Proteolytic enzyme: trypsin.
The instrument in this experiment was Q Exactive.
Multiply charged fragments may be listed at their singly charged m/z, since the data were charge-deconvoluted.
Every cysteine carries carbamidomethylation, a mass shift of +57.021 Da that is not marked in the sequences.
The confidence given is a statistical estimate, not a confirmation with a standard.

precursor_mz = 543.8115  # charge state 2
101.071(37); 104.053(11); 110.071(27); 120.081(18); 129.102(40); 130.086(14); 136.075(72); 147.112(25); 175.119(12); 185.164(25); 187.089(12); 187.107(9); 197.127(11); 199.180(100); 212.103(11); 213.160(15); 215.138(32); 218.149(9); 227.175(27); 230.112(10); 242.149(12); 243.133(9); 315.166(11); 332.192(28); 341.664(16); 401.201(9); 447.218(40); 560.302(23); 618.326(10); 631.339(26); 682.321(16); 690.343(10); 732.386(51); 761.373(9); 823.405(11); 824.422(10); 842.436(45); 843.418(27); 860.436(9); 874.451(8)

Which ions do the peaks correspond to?
147.112 y1+ +K; 218.149 y2+ +A; 332.192 y3+ +N; 447.218 y4+ +D; 560.302 y5+ +I; 631.339 y6+ +A; 732.386 y7+ +T; 227.175 b2+ +LL; 129.102 y1-H2O+; 130.086 y1-NH3+; 315.166 y3-NH3+; 842.436 y8-H2O+; 843.418 y8-NH3+; 199.180 a2+; 212.103 int. QT-H2O; 230.112 int. QT; 242.149 int. LQ; 401.201 int. TAID; 101.071 immonium Q

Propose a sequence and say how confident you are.
LLQTAIDNAK
Probability: 99%
Alternatives: none found

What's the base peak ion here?
m/z 199.180 is assigned as a2+, that is, the first 2 residues (LL), charge 1+, minus CO.